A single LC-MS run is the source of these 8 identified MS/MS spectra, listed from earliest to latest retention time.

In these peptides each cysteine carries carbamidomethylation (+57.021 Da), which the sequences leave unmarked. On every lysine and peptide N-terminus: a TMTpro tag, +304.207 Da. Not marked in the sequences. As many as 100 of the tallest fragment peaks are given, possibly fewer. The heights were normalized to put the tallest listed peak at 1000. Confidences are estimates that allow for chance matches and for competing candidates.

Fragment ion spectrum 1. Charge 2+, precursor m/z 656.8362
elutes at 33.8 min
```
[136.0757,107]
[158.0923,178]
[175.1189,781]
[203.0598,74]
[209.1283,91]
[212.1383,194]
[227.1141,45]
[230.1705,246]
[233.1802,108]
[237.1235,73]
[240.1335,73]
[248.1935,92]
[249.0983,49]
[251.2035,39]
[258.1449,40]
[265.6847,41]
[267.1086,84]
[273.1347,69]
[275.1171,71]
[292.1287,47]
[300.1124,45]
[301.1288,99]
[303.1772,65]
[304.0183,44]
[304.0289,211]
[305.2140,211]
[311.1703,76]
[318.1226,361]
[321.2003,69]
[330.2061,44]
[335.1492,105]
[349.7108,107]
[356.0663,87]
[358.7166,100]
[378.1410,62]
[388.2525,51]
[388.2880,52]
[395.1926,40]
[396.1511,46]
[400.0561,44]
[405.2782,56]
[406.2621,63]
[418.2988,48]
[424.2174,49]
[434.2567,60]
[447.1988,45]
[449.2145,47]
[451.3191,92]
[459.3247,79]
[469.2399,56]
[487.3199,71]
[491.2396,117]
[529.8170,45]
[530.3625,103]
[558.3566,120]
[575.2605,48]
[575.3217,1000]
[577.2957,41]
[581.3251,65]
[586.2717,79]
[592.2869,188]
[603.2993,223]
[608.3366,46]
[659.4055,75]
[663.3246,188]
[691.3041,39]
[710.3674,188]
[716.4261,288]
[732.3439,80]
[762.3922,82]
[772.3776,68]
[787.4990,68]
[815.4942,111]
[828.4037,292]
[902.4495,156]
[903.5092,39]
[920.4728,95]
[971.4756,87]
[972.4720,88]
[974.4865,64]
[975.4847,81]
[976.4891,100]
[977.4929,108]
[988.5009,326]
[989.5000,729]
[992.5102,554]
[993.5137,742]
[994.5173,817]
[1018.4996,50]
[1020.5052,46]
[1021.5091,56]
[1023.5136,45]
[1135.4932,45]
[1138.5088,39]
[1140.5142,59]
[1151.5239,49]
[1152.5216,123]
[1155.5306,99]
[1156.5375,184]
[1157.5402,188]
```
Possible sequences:
- FEEHYQR (prob. 90%)
Modifications: only the fixed ones
Explained intensity: 15%
Bond coverage: 5 of 6
Residues whose order the peaks leave open: F1-E2
Ions assigned: {"175.1189": "y1", "603.2993": "y4", "305.2140": "cleaved tag", "710.3674": "b3", "158.0923": "y1-NH3", "136.0757": "immonium Y", "732.3439": "y5", "586.2717": "y4-NH3", "581.3251": "b2", "303.1772": "y2", "424.2174": "b4²⁺", "449.2145": "y3-NH3"}

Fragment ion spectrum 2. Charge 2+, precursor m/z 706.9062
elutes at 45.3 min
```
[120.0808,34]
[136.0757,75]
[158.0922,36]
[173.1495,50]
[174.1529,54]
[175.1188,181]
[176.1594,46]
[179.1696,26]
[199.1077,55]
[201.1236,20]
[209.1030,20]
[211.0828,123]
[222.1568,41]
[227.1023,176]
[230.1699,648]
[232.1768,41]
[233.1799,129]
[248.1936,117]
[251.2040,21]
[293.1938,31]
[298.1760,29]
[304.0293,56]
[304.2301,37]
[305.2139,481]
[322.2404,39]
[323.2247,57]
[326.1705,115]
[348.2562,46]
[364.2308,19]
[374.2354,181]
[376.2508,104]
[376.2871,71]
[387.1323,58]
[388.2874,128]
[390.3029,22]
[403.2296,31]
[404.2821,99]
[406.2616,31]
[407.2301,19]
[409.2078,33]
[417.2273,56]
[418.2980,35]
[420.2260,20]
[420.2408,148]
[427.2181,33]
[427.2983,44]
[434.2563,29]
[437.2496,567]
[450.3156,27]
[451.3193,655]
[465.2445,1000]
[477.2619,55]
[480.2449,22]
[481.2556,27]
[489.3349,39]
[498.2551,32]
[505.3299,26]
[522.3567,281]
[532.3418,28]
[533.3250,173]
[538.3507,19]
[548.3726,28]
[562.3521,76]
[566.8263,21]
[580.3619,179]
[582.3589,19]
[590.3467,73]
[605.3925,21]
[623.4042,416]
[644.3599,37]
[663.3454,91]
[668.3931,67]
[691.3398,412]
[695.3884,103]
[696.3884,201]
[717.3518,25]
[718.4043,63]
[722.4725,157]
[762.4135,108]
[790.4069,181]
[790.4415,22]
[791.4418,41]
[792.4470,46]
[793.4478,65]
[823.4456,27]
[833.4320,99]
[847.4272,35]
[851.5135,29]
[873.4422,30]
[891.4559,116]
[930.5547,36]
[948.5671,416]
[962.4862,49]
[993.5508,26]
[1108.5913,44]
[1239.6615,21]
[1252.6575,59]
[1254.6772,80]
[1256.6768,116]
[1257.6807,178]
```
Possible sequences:
- CPEVTAK (prob. 99%)
Modifications: only the fixed ones
Explained intensity: 51%
Bond coverage: 6 of 6
Residues whose order the peaks leave open: none
Ions assigned: {"465.2445": "b1", "451.3193": "y1", "437.2496": "a1", "305.2139": "cleaved tag", "623.4042": "y3", "948.5671": "y6", "691.3398": "b3", "522.3567": "y2", "790.4069": "b4", "227.1023": "internal PE", "722.4725": "y4", "891.4559": "b5", "326.1705": "internal PEV", "762.4135": "a4", "663.3454": "a3", "199.1077": "internal PE-CO", "962.4862": "b6", "930.5547": "y6-H2O", "427.2181": "internal PEVT", "498.2551": "internal PEVTA", "873.4422": "b5-H2O", "851.5135": "y5", "505.3299": "y2-NH3", "605.3925": "y3-H2O", "201.1236": "internal VT"}

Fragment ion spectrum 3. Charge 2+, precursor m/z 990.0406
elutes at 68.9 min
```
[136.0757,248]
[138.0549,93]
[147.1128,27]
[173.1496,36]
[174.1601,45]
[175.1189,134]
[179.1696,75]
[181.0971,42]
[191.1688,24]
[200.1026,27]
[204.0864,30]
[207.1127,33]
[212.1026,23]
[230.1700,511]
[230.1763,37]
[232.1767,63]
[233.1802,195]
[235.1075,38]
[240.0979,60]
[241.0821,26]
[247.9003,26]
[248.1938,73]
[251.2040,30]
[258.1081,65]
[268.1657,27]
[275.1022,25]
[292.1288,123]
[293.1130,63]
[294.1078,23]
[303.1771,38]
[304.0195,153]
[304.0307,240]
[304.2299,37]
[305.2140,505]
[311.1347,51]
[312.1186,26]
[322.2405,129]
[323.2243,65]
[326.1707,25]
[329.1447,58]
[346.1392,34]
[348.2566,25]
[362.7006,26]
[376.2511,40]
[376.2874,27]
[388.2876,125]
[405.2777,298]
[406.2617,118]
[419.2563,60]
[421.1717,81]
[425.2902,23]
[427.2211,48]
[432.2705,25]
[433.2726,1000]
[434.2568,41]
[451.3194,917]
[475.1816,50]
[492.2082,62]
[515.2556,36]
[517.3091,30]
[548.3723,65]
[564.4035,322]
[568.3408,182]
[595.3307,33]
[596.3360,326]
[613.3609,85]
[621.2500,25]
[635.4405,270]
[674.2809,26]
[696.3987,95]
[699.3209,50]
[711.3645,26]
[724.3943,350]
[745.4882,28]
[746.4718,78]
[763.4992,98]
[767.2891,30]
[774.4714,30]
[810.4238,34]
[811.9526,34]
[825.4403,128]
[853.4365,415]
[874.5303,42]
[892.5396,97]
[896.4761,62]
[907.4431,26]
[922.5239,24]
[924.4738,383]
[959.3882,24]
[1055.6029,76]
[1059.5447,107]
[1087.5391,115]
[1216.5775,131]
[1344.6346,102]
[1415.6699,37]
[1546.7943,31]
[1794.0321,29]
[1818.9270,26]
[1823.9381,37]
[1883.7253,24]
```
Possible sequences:
- QYQEAYEQALK (prob. 99%)
Modifications: only the fixed ones
Explained intensity: 67%
Bond coverage: 10 of 10
Residues whose order the peaks leave open: none
Ions assigned: {"433.2726": "b1", "451.3194": "y1", "305.2140": "cleaved tag", "853.4365": "b4", "924.4738": "b5", "724.3943": "b3", "596.3360": "b2", "564.4035": "y2", "405.2777": "a1", "635.4405": "y3", "136.0757": "immonium Y", "568.3408": "a2", "1216.5775": "b7", "825.4403": "a4", "292.1288": "internal YQ", "1087.5391": "b6", "1059.5447": "a6", "1344.6346": "b8", "763.4992": "y4", "892.5396": "y5", "696.3987": "a3", "421.1717": "internal YQE", "746.4718": "y4-NH3", "1055.6029": "y6", "258.1081": "internal QE", "293.1130": "internal YE", "492.2082": "internal YQEA", "896.4761": "a5", "240.0979": "internal QE-H2O", "329.1447": "internal QEA", "311.1347": "internal QEA-H2O", "874.5303": "y5-H2O", "235.1075": "internal AY", "1415.6699": "b9", "207.1127": "internal AY-CO", "1546.7943": "y10", "745.4882": "y4-H2O", "200.1026": "internal QA", "907.4431": "b5-NH3", "275.1022": "internal YE-H2O"}

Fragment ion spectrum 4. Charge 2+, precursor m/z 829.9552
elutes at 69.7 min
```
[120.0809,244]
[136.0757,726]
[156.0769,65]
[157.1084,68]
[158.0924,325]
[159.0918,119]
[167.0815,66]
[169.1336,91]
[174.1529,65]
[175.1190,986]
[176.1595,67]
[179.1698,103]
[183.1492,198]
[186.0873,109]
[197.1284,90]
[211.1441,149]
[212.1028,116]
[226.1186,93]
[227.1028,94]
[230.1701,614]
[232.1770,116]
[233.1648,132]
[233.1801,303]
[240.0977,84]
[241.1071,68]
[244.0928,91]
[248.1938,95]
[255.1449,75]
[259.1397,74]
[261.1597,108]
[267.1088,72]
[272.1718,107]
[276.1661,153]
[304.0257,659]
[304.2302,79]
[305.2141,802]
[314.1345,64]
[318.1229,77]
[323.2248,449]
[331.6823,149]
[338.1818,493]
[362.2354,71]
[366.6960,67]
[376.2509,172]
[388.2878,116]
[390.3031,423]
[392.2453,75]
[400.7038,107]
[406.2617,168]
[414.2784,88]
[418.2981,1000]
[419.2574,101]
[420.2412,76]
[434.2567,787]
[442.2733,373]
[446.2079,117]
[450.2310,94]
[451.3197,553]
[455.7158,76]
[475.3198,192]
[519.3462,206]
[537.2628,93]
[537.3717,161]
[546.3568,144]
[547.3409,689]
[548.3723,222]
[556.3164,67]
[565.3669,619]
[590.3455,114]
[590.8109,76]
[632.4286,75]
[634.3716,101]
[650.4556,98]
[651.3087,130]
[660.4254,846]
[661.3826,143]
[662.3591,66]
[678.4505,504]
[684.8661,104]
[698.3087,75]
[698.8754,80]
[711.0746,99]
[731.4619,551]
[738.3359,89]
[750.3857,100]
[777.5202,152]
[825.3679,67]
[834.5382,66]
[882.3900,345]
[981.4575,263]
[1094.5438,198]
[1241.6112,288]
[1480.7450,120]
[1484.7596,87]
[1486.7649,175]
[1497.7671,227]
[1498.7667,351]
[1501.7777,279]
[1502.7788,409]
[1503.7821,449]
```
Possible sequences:
- LFIVGSNSSSSTR (prob. 99%)
Modifications: only the fixed ones
Explained intensity: 32%
Bond coverage: 10 of 12
Residues whose order the peaks leave open: N7-S8
Ions assigned: {"418.2981": "b1", "175.1190": "y1", "305.2141": "cleaved tag", "565.3669": "b2", "678.4505": "b3", "390.3031": "a1", "882.3900": "y9", "158.0924": "y1-NH3", "1241.6112": "y12", "981.4575": "y10", "120.0809": "immonium F", "1094.5438": "y11", "537.3717": "a2", "276.1661": "y2", "777.5202": "b4", "650.4556": "a3", "450.2310": "y4", "537.2628": "y5", "738.3359": "y7", "259.1397": "y2-NH3", "157.1084": "y1-H2O", "825.3679": "y8", "834.5382": "b5"}

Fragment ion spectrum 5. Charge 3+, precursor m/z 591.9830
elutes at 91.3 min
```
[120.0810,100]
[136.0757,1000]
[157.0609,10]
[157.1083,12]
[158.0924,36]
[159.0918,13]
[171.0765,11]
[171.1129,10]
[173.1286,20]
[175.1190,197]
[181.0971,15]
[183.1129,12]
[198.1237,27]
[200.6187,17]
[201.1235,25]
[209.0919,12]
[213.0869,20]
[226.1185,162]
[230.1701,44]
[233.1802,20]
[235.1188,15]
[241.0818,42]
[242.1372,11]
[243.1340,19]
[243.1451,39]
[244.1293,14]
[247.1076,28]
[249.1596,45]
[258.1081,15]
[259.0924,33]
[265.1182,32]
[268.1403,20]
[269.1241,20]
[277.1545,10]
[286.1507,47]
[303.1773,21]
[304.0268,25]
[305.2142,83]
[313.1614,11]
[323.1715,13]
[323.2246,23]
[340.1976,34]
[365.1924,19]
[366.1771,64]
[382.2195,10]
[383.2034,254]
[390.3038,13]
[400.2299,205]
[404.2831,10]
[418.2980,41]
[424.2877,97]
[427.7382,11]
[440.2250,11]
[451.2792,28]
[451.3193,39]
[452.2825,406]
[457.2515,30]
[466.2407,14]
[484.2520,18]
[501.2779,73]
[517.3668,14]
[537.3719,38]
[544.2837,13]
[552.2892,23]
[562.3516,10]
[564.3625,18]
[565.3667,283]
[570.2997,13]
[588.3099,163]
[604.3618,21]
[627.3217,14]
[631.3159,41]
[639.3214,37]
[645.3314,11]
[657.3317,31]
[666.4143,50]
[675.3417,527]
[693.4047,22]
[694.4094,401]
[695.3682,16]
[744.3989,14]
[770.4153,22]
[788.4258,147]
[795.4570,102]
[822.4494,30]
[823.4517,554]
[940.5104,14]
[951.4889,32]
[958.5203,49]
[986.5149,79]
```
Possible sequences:
- FLEEYLSSTPQR (prob. 99%)
Modifications: only the fixed ones
Explained intensity: 84%
Bond coverage: 11 of 11
Residues whose order the peaks leave open: none
Ions assigned: {"136.0757": "immonium Y", "823.4517": "b4", "675.3417": "y6", "452.2825": "b1", "694.4094": "b3", "565.3667": "b2", "383.2034": "y3-NH3", "400.2299": "y3", "175.1190": "y1", "588.3099": "y5", "226.1185": "internal PQ", "788.4258": "y7", "795.4570": "a4", "120.0810": "immonium F", "424.2877": "a1", "305.2142": "cleaved tag", "986.5149": "b5", "501.2779": "y4", "666.4143": "a3", "958.5203": "a5", "286.1507": "y2-NH3", "249.1596": "internal YL-CO", "241.0818": "internal EE-H2O", "537.3719": "a2", "158.0924": "y1-NH3", "259.0924": "internal EE", "951.4889": "y8", "657.3317": "y6-H2O", "198.1237": "internal PQ-CO", "201.1235": "internal LS", "770.4153": "y7-H2O", "303.1773": "y2", "173.1286": "internal LS-CO", "243.1340": "internal LE", "484.2520": "y4-NH3", "200.6187": "y3²⁺", "570.2997": "y5-H2O", "157.1083": "y1-H2O", "183.1129": "internal LS-H2O", "242.1372": "y4-H2O²⁺", "382.2195": "y3-H2O", "277.1545": "internal YL"}

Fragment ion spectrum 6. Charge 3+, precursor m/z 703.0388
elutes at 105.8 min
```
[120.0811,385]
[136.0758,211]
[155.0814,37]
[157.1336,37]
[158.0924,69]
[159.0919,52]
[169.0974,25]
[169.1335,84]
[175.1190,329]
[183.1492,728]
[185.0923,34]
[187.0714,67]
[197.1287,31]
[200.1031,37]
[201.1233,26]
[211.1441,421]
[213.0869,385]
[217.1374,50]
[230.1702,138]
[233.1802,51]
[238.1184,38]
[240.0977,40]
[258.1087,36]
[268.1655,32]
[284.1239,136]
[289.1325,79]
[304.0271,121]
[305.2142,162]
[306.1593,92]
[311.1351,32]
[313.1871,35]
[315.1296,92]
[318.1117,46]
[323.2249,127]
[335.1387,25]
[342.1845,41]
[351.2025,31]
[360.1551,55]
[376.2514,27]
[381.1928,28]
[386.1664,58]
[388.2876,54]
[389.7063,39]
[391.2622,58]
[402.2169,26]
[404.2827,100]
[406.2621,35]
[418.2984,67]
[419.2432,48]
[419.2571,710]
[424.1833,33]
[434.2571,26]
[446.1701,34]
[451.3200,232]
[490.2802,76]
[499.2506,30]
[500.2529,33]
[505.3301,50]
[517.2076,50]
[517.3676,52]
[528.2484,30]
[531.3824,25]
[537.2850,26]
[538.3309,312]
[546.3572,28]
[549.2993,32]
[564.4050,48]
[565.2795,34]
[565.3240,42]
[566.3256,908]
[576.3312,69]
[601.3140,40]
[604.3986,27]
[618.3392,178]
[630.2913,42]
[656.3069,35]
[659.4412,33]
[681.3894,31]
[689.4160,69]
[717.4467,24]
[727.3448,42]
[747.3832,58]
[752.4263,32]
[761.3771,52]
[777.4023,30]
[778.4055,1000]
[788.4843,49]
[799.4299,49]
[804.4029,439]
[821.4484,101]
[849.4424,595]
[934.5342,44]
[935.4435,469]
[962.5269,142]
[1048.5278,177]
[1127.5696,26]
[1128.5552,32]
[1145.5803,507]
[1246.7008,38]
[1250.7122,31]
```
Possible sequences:
- NFPDAIPLMGEQALMR (prob. 99%)
Modifications: only the fixed ones
Explained intensity: 77%
Bond coverage: 14 of 15
Residues whose order the peaks leave open: P3-D4
Ions assigned: {"778.4055": "b4", "566.3256": "b2", "183.1492": "internal IP-CO", "419.2571": "b1", "849.4424": "b5", "1145.5803": "y10", "935.4435": "y8", "804.4029": "y7", "211.1441": "internal IP", "120.0811": "immonium F", "213.0869": "internal PD", "175.1190": "y1", "538.3309": "a2", "618.3392": "y5", "1048.5278": "y9", "305.2142": "cleaved tag", "962.5269": "b6", "284.1239": "internal PDA", "821.4484": "a5", "306.1593": "y2", "315.1296": "internal GEQ", "289.1325": "y2-NH3", "490.2802": "y4", "158.0924": "y1-NH3", "187.0714": "internal DA", "747.3832": "y6", "391.2622": "a1", "386.1664": "internal GEQA", "360.1551": "internal FPD", "761.3771": "b4-NH3", "419.2432": "y3", "318.1117": "internal MGE", "934.5342": "a6", "342.1845": "internal PLM", "240.0977": "internal EQ-H2O", "601.3140": "y5-NH3", "200.1031": "internal QA", "258.1087": "internal EQ", "656.3069": "internal PLMGEQ", "313.1871": "internal QAL", "185.0923": "internal PD-CO", "446.1701": "internal MGEQ", "549.2993": "b2-NH3", "1128.5552": "y10-NH3", "528.2484": "internal PLMGE", "1127.5696": "y10-H2O", "402.2169": "y3-NH3"}

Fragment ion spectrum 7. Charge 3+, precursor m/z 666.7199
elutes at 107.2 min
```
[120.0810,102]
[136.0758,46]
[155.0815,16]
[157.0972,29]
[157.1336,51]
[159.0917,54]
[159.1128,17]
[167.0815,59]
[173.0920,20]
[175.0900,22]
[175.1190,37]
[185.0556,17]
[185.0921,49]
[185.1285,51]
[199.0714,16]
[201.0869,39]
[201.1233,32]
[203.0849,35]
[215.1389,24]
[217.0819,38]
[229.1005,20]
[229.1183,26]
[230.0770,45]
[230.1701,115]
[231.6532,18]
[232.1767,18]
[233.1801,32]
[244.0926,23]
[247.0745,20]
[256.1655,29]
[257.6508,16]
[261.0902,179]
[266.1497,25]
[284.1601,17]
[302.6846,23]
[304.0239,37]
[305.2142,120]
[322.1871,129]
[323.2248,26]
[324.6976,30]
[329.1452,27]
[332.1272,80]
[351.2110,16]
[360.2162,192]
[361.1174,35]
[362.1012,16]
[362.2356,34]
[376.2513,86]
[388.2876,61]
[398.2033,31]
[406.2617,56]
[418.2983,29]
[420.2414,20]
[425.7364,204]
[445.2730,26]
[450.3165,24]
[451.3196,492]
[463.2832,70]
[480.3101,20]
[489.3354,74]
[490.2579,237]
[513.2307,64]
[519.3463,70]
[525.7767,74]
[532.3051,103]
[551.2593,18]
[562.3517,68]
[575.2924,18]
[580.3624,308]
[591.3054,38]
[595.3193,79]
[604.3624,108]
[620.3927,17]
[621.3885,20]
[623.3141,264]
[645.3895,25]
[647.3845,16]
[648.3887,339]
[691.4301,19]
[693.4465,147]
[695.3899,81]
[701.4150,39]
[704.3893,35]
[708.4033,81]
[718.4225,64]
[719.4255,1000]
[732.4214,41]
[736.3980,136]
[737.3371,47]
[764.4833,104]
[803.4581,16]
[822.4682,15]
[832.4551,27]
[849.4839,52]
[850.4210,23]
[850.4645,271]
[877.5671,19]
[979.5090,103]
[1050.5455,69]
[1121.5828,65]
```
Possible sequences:
- TLEAMEAALALEK (prob. 99%)
Modifications: only the fixed ones
Explained intensity: 51%
Bond coverage: 12 of 12
Residues whose order the peaks leave open: none
Ions assigned: {"719.4255": "b4", "451.3196": "y1", "648.3887": "b3", "580.3624": "y2", "850.4645": "b5", "261.0902": "internal ME", "693.4465": "y3", "305.2142": "cleaved tag", "764.4833": "y4", "979.5090": "b6", "332.1272": "internal EAM", "519.3463": "b2", "1050.5455": "b7", "562.3517": "y2-H2O", "1121.5828": "b8", "406.2617": "b1", "157.1336": "internal AL-CO", "185.1285": "internal AL", "201.0869": "internal EA", "701.4150": "b4-H2O", "203.0849": "internal AM", "256.1655": "internal AAL", "832.4551": "b5-H2O", "175.0900": "internal AM-CO", "173.0920": "internal EA-CO", "691.4301": "a4", "877.5671": "y5", "620.3927": "a3", "822.4682": "a5"}

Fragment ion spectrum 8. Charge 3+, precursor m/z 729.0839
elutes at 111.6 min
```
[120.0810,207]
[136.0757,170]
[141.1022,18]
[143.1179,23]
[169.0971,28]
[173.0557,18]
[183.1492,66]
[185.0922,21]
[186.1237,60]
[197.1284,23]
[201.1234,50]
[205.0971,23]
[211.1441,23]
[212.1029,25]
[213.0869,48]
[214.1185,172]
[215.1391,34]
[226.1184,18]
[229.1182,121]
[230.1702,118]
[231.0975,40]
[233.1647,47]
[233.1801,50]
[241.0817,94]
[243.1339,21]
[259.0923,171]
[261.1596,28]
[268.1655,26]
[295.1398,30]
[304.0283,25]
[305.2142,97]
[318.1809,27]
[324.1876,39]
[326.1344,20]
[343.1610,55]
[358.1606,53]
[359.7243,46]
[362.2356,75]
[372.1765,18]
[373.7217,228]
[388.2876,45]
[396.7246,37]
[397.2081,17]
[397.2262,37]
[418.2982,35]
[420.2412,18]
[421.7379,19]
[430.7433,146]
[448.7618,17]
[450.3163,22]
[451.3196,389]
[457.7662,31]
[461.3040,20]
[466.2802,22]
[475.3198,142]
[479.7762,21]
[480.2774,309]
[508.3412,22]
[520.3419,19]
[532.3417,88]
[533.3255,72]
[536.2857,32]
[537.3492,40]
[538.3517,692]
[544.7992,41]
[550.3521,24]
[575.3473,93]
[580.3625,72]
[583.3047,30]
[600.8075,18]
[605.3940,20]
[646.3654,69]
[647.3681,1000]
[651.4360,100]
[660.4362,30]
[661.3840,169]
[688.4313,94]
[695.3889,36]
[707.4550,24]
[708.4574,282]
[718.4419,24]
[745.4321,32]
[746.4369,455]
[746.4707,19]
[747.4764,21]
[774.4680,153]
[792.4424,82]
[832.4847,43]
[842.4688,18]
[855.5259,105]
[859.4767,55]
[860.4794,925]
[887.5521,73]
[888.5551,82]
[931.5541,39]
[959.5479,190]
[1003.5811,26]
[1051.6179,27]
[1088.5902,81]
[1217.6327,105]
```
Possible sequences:
- GLGDVNVEELFGISK (prob. 99%)
Modifications: only the fixed ones
Explained intensity: 65%
Bond coverage: 14 of 14
Residues whose order the peaks leave open: none
Ions assigned: {"647.3681": "b4", "860.4794": "b6", "538.3517": "y2", "746.4369": "b5", "451.3196": "y1", "708.4574": "y4", "120.0810": "immonium F", "959.5479": "b7", "214.1185": "internal VN", "259.0923": "internal EE", "475.3198": "b2", "229.1182": "internal VE", "1217.6327": "b9", "855.5259": "y5", "651.4360": "y3", "305.2142": "cleaved tag", "241.0817": "internal EE-H2O", "532.3417": "b3", "1088.5902": "b8", "362.2356": "b1", "186.1237": "internal VN-CO", "343.1610": "internal NVE", "358.1606": "internal VEE", "201.1234": "internal IS", "233.1647": "internal LF-CO", "832.4847": "a6", "231.0975": "internal EE-CO", "931.5541": "a7", "215.1391": "internal EL-CO", "261.1596": "internal LF", "318.1809": "internal LFG", "718.4419": "a5", "205.0971": "internal FG", "243.1339": "internal EL", "520.3419": "y2-H2O", "173.0557": "internal GD", "842.4688": "b6-H2O", "372.1765": "internal EEL"}

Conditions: The sample material stems from Rattus norvegicus. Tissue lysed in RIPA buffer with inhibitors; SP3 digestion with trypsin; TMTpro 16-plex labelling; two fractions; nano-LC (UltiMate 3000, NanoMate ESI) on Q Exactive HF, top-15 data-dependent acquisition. The protease used was trypsin. Fragmentation: HCD; instrument: Q Exactive HF.